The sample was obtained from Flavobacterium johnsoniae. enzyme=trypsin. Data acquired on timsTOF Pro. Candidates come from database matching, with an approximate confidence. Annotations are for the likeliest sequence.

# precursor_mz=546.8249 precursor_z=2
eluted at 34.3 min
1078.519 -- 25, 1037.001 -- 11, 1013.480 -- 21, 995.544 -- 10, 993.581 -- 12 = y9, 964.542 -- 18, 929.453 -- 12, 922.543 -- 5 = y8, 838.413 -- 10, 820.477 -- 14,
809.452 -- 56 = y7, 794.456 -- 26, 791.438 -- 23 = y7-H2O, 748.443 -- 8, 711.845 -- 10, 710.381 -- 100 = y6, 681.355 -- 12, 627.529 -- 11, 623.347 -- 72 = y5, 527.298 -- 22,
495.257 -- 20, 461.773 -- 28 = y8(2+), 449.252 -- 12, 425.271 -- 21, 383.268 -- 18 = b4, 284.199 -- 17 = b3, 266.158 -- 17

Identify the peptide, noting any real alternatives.
* VAIVSPELHK (0.99)

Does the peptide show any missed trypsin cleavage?
No, none.

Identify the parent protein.
Phosphodiesterase (Fjoh_0351, A5FN29), residues 164 to 173.